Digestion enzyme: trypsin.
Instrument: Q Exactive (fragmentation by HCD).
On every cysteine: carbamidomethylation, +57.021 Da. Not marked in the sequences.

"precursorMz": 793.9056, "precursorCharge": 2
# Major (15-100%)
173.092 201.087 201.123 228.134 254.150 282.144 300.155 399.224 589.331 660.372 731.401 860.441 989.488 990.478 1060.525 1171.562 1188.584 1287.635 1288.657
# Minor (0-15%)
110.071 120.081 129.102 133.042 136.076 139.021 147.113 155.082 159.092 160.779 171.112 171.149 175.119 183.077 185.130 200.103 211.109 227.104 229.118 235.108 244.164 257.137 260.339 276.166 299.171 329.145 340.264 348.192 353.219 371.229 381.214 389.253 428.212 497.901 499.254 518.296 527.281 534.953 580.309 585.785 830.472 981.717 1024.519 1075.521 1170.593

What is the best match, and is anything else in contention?
EAVVQAEEAAAEITR (0.99)

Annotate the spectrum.
171.112 AV internal | 173.092 a2 | 175.119 y1 | 183.077 b2-H2O | 200.103 QA internal | 201.087 b2 | 228.134 VQ internal | 276.166 y2 | 282.144 b3-H2O | 299.171 VQA internal | 300.155 b3 | 329.145 QAE internal | 371.229 a4 | 381.214 b4-H2O | 389.253 y3 | 399.224 b4 | 428.212 VQAE internal | 518.296 y4 | 527.281 b5 | 580.309 b6-H2O | 585.785 y11-H2O²⁺ | 589.331 y5 | 660.372 y6 | 731.401 y7 | 860.441 y8 | 989.488 y9 | 1060.525 y10 | 1171.562 y11-NH3 | 1188.584 y11

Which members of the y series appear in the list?
y1, y2, y3, y4, y5, y6, y7, y8, y9, y10 and y11.

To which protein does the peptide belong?
Nucleolar protein 56 (Nop56, Q9D6Z1), residues 423 to 437.

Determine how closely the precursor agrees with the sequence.
Computed m/z 793.9047, giving +1.2 ppm error.

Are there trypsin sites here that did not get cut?
None.